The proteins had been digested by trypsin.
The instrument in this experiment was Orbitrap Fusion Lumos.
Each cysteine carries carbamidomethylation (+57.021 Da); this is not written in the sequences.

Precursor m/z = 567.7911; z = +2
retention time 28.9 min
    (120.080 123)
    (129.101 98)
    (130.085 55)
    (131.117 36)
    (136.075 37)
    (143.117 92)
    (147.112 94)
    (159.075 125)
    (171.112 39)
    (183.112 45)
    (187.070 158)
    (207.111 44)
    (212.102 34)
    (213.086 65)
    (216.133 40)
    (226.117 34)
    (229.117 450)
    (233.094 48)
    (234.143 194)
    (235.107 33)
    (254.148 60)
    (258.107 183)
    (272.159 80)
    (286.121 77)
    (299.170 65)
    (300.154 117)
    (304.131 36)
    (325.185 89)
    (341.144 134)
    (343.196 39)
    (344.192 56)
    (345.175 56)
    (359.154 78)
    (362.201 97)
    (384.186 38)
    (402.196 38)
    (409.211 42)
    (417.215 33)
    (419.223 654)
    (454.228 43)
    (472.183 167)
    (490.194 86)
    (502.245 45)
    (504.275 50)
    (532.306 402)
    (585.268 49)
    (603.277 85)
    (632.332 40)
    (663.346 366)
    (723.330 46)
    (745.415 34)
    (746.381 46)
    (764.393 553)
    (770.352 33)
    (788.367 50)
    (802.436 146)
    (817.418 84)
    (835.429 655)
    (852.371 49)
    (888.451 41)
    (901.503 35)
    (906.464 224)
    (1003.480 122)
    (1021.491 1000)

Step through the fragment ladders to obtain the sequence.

With a charge of 2+, the precursor at m/z 567.7911 amounts to 1133.568 Da as a neutral molecule.

y series read C-terminus first; origin at water plus a proton (19.018):
y1 147.112: +128.094 = K
y2 234.143: +87.031 = S
y3 362.201: +128.058 = Q
y4 419.223: +57.022 = G
y5 532.306: +113.083 = L/I
y6 663.346: +131.040 = M
y7 764.393: +101.047 = T
y8 835.429: +71.036 = A
y9 906.464: +71.035 = A
y10 1021.491: +115.027 = perhaps D
Interval from the last y ion to the full peptide (MH+): 113.08 = L/I

b series from the N-terminal end, starting value H+ (1.007):
b2 229.117: +228.110 = tentatively D + L/I, or E + V, or M + P, order unknown
b3 300.154: +71.037 = A
b(n) 603.277: +303.123 = tentatively M(+15.99) + R, order unknown

Result: L{115.027}AATMLGQSK, incomplete where a mass is shown. Leu and Ile weigh the same, so both are written L.

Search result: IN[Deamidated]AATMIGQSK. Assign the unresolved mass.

115.027 Da is N[Deamidated], whose residues add up to 115.027.
Its calculated mass is 1133.575 Da, and the precursor gives 1133.568.

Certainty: confident
Peak annotations: y1+ 147.112, y2+ 234.143, y3+ 362.201, y4+ 419.223, y5+ 532.306, y6+ 663.346, y7+ 764.393, y8+ 835.429, y9+ 906.464, y10+ 1021.491, b2+ 229.117, b3+ 300.154, b6+ 603.277, y1-H2O+ 129.101, y1-NH3+ 130.085, y2-H2O+ 216.133, y3-H2O+ 344.192, y3-NH3+ 345.175, y4-NH3+ 402.196, y7-H2O+ 746.381, y8-H2O+ 817.418, y8-H2O++ 409.211, y9-H2O+ 888.451, y10-H2O+ 1003.480, y10-H2O++ 502.245, b5-H2O+ 454.228, b6-H2O+ 585.268, a3+ 272.159, internal IG-CO 143.117, internal N[Deamidated]A-CO 159.075, internal IG 171.112, internal N[Deamidated]A 187.070, internal TM 233.094, internal N[Deamidated]AA 258.107, internal ATM-H2O 286.121, internal IGQ 299.170, internal ATM 304.131, internal N[Deamidated]AAT 359.154, internal ATMI 417.215